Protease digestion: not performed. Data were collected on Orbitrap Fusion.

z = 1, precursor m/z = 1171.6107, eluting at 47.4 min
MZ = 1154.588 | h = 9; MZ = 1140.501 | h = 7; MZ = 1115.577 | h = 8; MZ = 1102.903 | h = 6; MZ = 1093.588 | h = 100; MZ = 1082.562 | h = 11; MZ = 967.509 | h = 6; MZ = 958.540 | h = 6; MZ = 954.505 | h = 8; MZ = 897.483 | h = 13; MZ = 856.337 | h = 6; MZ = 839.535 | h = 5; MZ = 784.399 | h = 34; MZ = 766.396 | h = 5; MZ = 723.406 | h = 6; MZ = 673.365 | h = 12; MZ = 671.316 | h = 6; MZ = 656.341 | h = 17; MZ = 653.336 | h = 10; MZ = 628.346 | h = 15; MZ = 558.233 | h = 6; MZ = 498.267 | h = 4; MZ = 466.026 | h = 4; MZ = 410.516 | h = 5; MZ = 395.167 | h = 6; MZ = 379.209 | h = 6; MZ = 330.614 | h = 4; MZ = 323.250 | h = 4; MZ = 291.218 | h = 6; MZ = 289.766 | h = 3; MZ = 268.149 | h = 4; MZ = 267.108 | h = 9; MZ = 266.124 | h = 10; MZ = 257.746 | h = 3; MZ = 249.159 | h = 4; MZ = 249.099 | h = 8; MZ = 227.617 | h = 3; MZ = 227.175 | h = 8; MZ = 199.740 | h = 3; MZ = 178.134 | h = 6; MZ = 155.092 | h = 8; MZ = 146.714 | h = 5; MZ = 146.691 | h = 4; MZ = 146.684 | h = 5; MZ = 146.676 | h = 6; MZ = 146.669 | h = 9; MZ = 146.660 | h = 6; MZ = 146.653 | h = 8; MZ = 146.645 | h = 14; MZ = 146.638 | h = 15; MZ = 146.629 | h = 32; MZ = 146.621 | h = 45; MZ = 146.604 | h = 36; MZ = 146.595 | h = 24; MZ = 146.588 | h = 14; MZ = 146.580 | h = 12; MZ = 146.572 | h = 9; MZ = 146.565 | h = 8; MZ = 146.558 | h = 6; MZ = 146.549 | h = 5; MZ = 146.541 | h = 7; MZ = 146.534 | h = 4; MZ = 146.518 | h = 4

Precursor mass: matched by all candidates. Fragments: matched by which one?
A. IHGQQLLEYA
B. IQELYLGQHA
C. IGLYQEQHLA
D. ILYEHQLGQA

D

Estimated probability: 99%
Labelled peaks:
| m/z | ion |
|---|---|
| 653.336 | y6 |
| 227.175 | b2 |
| 656.341 | b5 |
| 784.399 | b6 |
| 897.483 | b7 |
| 954.505 | b8 |
| 1082.562 | b9 |
| 766.396 | b6-18 |
| 628.346 | a5 |
| 1154.588 | p-17 |